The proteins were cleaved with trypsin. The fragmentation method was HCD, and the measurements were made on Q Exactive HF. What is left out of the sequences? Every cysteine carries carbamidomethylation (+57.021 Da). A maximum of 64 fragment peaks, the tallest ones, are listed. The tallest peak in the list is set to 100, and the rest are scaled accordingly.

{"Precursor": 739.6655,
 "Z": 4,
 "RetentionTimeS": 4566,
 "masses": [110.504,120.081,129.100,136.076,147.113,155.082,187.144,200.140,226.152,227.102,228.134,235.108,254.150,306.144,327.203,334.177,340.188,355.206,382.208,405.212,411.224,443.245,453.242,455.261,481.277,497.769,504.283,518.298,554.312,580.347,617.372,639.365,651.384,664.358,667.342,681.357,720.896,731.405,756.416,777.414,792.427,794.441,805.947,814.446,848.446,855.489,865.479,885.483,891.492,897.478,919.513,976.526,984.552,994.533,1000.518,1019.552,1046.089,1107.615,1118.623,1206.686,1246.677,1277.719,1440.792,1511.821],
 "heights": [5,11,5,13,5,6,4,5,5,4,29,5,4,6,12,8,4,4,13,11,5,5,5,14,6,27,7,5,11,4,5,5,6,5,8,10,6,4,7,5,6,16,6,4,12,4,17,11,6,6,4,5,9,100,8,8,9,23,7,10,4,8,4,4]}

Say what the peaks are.
imm. Y (136.076) | y1 (147.113) | internal PG (155.082) | a2 (200.140) | internal PE (227.102) | b2 (228.134) | internal AY (235.108) | internal PGV (254.150) | internal AYA (306.144) | b3 (327.203) | internal VAY (334.177) | internal PEI (340.188) | y3 (355.206) | internal PGVQ (382.208) | internal VAYA (405.212) | internal PEIA (411.224) | b4 (455.261) | internal PGVQV (481.277) | y9^2 (497.769) | y10^2 (554.312) | internal PGVQVV (580.347) | y12^2 (639.365) | b6 (681.357) | y13^2 (720.896) | y14^2 (756.416) | b7-NH3 (777.414) | b7 (794.441) | y15^2 (805.947) | b8-NH3 (848.446) | y16^2 (855.489) | b8 (865.479) | y8 (897.478) | y17^2 (919.513) | y9-H2O (976.526) | y9 (994.533) | b10 (1019.552) | y20^2 (1046.089) | y10 (1107.615) | b11 (1118.623) | y11 (1206.686) | b12 (1246.677) | y12 (1277.719) | y13 (1440.792) | y14 (1511.821)

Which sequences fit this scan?
1. LNVQPEIAPGVQVVAYAVLPSENVIAHK (very high, 99%)

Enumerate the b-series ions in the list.
b2, b3, b4, b6, b7, b8, b10, b11 and b12.

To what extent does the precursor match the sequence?
The expected m/z is 739.6630, making the error +3.4 ppm.

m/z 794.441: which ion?
The annotation at m/z 794.441 is b7, which stands for the first 7 residues (LNVQPEI), charge 1+.

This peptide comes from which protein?
Alpha-2-macroglobulin (SMAX5B_008390, A0A2U9B3I5), residues 540 to 567; the same sequence is also encoded elsewhere (other genes: 2).